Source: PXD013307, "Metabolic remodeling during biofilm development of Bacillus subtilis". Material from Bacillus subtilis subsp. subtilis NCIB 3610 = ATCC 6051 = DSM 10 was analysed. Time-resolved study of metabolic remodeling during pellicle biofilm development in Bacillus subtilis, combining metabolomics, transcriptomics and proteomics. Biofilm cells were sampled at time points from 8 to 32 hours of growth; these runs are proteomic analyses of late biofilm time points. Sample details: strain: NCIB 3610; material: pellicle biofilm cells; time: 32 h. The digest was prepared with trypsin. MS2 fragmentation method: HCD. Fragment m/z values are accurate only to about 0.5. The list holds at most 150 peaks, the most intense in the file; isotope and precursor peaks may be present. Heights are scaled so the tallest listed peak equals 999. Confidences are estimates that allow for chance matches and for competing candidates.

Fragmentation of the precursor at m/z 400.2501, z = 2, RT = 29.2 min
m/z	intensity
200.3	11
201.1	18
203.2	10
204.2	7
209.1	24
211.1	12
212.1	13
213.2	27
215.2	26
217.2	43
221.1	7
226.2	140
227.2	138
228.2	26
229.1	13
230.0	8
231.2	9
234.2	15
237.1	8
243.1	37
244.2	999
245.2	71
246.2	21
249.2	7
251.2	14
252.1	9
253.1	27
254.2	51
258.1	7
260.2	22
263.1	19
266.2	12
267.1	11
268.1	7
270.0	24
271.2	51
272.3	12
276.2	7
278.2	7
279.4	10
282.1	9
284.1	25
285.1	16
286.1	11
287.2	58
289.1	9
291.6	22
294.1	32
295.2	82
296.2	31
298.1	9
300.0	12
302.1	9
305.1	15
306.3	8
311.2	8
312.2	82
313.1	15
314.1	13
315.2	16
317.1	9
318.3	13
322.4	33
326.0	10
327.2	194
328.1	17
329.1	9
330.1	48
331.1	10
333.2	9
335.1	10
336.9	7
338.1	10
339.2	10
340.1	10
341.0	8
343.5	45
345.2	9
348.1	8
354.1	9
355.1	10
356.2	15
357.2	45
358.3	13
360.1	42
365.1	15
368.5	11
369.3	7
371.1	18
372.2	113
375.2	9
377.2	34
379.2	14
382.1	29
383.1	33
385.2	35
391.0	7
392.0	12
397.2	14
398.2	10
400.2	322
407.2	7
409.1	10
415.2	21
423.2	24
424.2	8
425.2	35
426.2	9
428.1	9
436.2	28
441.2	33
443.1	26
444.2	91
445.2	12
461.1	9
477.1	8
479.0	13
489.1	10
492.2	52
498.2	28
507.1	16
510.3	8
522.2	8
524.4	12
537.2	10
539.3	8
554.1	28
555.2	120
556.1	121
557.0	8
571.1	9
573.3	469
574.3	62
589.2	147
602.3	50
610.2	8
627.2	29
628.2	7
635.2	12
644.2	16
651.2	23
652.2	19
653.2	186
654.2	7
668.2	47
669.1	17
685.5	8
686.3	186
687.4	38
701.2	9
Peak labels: 244.2 is y2 +PK | 357.2 is y3 +I | 444.2 is y4 +S | 573.3 is y5 +E | 686.3 is y6 +I | 443.1 is b4 | 556.1 is b5 +I | 653.2 is b6 +P | 226.2 is y2-H2O | 555.2 is y5-H2O | 209.1 is b2-H2O | 425.2 is b4-H2O | 358.3 is y3 isotope | 426.2 is b4-H2O isotope | 445.2 is y4 isotope | 557.0 is b5 isotope | 574.3 is y5 isotope | 654.2 is b6 isotope | 687.4 is y6 isotope
Potential peptides:
1. LIESIPK, probability 0.99
Modifications: none; Theoretical neutral mass: 798.4851 Da; Precursor mass error: +0.7 ppm; Share of listed intensity explained: 44%; Bonds covered: 6 of 6; Source protein: tRNA hydroxylation protein P1 (trhP1, O32034); Species: Bacillus subtilis; Precursor neutral mass: 798.486 Da; Order taken from the database: none